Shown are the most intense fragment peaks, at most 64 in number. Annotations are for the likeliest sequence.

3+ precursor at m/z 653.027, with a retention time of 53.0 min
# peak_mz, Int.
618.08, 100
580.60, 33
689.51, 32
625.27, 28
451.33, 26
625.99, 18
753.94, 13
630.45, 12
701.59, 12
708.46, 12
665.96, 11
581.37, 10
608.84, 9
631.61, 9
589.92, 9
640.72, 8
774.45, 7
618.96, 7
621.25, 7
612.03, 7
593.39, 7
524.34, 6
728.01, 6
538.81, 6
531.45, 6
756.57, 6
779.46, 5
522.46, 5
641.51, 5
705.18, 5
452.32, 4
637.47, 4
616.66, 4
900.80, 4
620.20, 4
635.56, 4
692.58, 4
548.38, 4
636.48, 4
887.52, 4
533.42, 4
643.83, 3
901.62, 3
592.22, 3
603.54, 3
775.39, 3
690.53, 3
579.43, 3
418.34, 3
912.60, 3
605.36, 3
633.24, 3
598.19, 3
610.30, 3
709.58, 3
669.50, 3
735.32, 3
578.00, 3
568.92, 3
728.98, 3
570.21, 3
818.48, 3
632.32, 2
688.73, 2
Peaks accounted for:
- y1, 451.33
- y1 isotope, 452.32
- y2, 580.60
- b10++, 589.92
- y10-H2O++, 618.08
- b11++, 625.27
- b4-H2O, 630.45
- b13++, 689.51
- y4, 708.46
- y4 isotope, 709.58
- b14++, 753.94
- y5, 779.46
Likeliest peptide: [TMTpro]-NAASGAAMSLAGAEK[TMTpro] 70% or anything else 30%

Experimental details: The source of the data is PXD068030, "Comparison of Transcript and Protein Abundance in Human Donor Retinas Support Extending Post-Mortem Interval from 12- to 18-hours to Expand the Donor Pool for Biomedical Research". The sample is from Homo sapiens. Conditions of this sample: material: retina (macular punch inferior to fovea); mixed in multiplex: post-mortem interval 12 h and 18 h, 7 donors; fraction: high pH fraction 25% acetonitrile. The digestion used trypsin. MS instrument: Orbitrap Eclipse | fragmentation: CID. Fragment m/z values are accurate only to about 0.5.